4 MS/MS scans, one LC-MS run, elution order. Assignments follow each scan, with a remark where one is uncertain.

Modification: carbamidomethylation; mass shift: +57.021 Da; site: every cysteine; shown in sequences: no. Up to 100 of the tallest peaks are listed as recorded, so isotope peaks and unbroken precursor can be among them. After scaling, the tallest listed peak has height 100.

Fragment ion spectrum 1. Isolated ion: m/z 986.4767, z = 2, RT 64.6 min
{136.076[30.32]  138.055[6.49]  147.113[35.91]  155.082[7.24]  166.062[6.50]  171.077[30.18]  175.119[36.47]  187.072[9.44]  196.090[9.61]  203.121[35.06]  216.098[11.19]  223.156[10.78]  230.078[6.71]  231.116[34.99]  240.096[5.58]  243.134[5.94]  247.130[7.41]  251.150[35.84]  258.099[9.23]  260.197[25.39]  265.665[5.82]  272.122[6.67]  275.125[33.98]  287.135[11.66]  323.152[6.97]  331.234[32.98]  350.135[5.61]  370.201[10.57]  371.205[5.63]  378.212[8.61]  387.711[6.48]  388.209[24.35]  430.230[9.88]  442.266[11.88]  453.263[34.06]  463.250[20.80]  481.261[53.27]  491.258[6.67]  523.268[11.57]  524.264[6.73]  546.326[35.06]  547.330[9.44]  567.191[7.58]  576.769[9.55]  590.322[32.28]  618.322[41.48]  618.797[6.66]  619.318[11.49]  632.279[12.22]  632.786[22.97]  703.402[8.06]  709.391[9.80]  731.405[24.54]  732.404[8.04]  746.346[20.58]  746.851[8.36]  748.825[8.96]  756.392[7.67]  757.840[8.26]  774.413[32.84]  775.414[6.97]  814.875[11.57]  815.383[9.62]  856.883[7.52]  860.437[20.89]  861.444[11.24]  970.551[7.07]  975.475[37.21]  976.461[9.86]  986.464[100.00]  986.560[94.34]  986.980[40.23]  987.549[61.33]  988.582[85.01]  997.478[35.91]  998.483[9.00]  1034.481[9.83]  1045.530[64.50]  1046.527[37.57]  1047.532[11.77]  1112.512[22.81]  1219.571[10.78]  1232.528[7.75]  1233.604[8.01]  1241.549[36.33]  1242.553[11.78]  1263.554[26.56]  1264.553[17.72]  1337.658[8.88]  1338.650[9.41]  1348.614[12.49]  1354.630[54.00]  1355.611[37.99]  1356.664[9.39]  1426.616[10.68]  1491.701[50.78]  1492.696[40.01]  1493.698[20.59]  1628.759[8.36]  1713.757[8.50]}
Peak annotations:
  147.113 y1+ +K
  260.197 y2+ +L
  331.234 y3+ +A
  546.326 y5+ +SQ
  709.391 y6+ +Y
  997.478 y8+ +CQ
  1112.512 y9+ +D
  1241.549 y10+ +E
  1354.630 y11+ +L
  1491.701 y12+ +H
  746.346 y12++
  1628.759 y13+ +H
  814.875 y13++
  231.116 b2+ +MV
  481.261 b4+ +IH
  618.322 b5+ +H
  731.405 b6+ +L
  860.437 b7+ +E
  975.475 b8+ +D
  1263.554 b10+ +CQ
  632.279 b10++
  1426.616 b11+ +Y
  856.883 b14++ +SQA
  442.266 y4-NH3+
  463.250 b4-H2O+
  748.825 b12-NH3++
  203.121 a2+
  453.263 a4+
  590.322 a5+
  216.098 internal-SQ
  223.156 internal-IH-CO
  243.134 internal-LE
  247.130 internal-HH-CO
  251.150 internal-IH
  275.125 internal-HH
  287.135 internal-SQA
  388.209 internal-IHH
  567.191 internal-DCQY
  136.076 immonium Y
  547.330 y5+ isotope
  732.404 b6+ isotope
  746.851 y12++ isotope
  815.383 y13++ isotope
  861.444 b7+ isotope
  998.483 y8+ isotope
  1242.553 y10+ isotope
  1264.553 b10+ isotope
  1492.696 y12+ isotope
  1493.698 y12+ 2nd isotope
Rank 1: MVIHHLEDCQYSQALK
Reliability: 0.99
Competing matches: none
PTMs: only the fixed ones
Calculated mass: 1970.9343 Da
Bonds covered: 12 of 15
Protein: Anterior gradient protein 3 (AGR3, Q8TD06)

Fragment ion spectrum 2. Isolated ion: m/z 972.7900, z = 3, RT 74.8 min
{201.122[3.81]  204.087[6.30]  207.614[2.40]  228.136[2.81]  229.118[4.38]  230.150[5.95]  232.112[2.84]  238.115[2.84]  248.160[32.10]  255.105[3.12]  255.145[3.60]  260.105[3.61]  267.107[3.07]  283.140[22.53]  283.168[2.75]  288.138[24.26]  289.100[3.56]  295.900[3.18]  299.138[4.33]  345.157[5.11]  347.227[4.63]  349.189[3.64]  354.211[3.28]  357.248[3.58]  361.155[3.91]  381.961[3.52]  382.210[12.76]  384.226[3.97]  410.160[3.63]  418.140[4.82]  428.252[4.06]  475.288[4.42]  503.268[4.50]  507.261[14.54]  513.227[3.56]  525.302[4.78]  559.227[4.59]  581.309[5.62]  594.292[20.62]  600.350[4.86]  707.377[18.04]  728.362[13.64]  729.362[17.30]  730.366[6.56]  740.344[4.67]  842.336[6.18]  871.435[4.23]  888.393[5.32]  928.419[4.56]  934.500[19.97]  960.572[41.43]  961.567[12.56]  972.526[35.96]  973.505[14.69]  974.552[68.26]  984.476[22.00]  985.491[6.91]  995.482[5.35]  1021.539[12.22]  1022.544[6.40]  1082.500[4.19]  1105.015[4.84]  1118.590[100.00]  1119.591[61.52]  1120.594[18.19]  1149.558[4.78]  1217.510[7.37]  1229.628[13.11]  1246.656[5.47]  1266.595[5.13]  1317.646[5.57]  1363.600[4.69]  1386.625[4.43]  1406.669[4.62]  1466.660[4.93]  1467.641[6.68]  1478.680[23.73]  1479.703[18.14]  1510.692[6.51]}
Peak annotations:
  248.160 y2+ +TK
  347.227 y3+ +V
  507.261 y4+ +C
  594.292 y5+ +S
  707.377 y6+ +L
  934.500 y9+ +GGI
  1021.539 y10+ +S
  1118.590 y11+ +P
  1246.656 y12+ +Q
  1406.669 y13+ +C
  1082.500 y20++
  1510.692 b13+
  230.150 y2-H2O+
  1229.628 y12-NH3+
  228.136 internal-GGI
  361.155 internal-LSC
  418.140 internal-CQE
  513.227 internal-HSCK
  525.302 internal-PSGGIL
  1022.544 y10+ isotope
  1119.591 y11+ isotope
  1120.594 y11+ 2nd isotope
Rank 1: VVCQEHSCKPGQ[Deamidated]VCQPSGGILSCVTK
Reliability: 0.60
Competing matches: VVCQ[Deamidated]EHSCKPGQVCQPSGGILSCVTK, probability 0.15; VVCQEHSCKPGQVCQPSGGILSCVTK with an M+1 precursor, probability 0.10
Protein: IgGFc-binding protein (FCGBP, Q9Y6R7)

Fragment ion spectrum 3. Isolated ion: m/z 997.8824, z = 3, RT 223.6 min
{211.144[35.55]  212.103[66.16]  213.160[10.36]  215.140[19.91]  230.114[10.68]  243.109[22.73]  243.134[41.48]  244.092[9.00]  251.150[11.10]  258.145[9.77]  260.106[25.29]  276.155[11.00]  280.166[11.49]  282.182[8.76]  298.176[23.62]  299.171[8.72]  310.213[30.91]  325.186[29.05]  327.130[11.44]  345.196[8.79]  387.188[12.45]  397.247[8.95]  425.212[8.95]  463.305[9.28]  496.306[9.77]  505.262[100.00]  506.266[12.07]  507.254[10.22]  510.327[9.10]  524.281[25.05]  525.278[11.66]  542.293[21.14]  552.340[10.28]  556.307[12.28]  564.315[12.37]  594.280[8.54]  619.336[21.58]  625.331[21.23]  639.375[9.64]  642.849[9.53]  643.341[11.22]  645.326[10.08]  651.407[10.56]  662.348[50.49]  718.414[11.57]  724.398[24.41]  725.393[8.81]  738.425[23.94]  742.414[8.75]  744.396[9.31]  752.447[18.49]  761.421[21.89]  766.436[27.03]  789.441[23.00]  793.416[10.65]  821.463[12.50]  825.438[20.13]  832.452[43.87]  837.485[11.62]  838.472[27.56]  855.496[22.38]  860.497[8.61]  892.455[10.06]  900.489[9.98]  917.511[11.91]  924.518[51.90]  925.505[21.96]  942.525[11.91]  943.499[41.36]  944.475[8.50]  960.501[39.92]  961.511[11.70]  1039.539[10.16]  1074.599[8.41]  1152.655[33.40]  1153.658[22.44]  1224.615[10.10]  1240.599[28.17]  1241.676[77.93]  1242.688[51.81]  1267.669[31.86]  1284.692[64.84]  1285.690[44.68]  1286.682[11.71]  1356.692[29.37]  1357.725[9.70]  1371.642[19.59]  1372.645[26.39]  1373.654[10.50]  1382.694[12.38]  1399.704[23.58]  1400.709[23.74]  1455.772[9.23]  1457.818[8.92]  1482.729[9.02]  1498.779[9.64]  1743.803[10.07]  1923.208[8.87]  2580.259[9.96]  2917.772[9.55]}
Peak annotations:
  276.155 y2+ +EK
  505.262 y4+ +TQ
  662.348 y5+ +R[Deamidated]
  761.421 y6+ +V
  832.452 y7+ +A
  960.501 y8+ +Q
  1284.692 y11+ +PNI
  642.849 y11++
  1399.704 y12+ +D
  1498.779 y13+ +V
  542.293 b5+
  742.414 b7+ +SL
  855.496 b8+ +L
  942.525 b9+ +S
  1152.655 b11+ +PL
  258.145 y2-H2O+
  387.188 y3-NH3+
  645.326 y5-NH3+
  744.396 y6-NH3+
  1267.669 y11-NH3+
  1382.694 y12-NH3+
  282.182 b3-H2O+
  524.281 b5-H2O+
  724.398 b7-H2O+
  837.485 b8-H2O+
  838.472 b8-NH3+
  924.518 b9-H2O+
  925.505 b9-NH3+
  211.144 internal-PL
  212.103 internal-PN
  213.160 internal-LV
  215.140 internal-LE-CO
  230.114 internal-TQ
  243.109 internal-NQ
  243.134 internal-LE
  280.166 internal-LSP-H2O
  298.176 internal-LSP
  299.171 internal-QAV
  310.213 internal-PLV
  325.186 internal-PNI
  327.130 internal-DPN
  397.247 internal-SPLV
  552.340 internal-PLVLE
  651.407 internal-PLVLEV
  506.266 y4+ isotope
  961.511 y8+ isotope
  1153.658 b11+ isotope
  1285.690 y11+ isotope
  1286.682 y11+ 2nd isotope
  1400.709 y12+ isotope
Rank 1: VTVNQSLLSPLVLEVDPNIQAVR[Deamidated]TQEK
Reliability: 0.99
Competing matches: none
PTMs: citrullination on R23
Calculated mass: 2990.6288 Da
Bonds covered: 14 of 26
Protein: Keratin, type II cytoskeletal 8 (KRT8, P05787)

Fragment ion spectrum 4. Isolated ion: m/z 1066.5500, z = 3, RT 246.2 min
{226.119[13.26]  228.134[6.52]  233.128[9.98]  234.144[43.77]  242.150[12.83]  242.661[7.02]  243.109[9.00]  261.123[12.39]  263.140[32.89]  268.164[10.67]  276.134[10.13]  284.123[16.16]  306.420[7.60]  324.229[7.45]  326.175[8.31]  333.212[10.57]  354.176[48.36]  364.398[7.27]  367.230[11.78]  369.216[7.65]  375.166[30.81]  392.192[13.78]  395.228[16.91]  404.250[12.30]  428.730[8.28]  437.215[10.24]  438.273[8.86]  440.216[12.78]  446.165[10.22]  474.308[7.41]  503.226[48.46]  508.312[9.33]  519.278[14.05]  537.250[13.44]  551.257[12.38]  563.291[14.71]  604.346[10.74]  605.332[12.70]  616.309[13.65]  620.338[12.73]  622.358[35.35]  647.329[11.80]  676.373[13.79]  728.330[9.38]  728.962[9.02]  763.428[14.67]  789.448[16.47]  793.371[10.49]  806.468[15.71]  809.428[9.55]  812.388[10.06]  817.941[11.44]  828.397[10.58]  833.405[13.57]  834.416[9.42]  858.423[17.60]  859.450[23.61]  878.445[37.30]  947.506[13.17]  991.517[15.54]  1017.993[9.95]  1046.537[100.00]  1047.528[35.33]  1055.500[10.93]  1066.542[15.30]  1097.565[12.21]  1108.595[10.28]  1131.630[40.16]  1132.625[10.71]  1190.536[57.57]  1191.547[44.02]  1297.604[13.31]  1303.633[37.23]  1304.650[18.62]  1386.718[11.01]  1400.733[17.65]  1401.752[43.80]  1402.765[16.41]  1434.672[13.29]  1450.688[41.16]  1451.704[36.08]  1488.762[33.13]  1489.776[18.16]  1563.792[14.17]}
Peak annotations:
  234.144 y2+ +SK
  333.212 y3+ +V
  404.250 y4+ +A
  519.278 y5+ +D
  647.329 y6+ +Q
  833.405 y7+ +W
  1190.536 y10+ +NNE
  1303.633 y11+ +I
  1450.688 y12+ +F
  1563.792 y13+ +L
  369.216 b4+
  806.468 b8+
  1131.630 b11+ +PDI
  789.448 b8-NH3+
  1488.762 b14-NH3+
  324.229 internal-PIL
  375.166 internal-PYN
  395.228 internal-LPSP
  503.226 internal-PYNQ
  508.312 internal-PSPIL
  616.309 internal-PYNQL
  1132.625 b11+ isotope
  1191.547 y10+ isotope
  1451.704 y12+ isotope
  1489.776 b14-NH3+ isotope
Rank 1: ALPSPILNPDIPYNQLFINNEWQDAVSK with an M+1 precursor
Reliability: 0.90
Competing matches: none
PTMs: none
Calculated mass: 3195.6241 Da
Bonds covered: 13 of 27
Protein: Aldehyde dehydrogenase X, mitochondrial (ALDH1B1, P30837)

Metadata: Sample origin: Homo sapiens. The sample: material: colon mucosa biopsy (sigmoid); clinical group: healthy control; method: nanoLC C18, Q Exactive Plus, positive DDA, label-free. MS2 fragmentation method: HCD.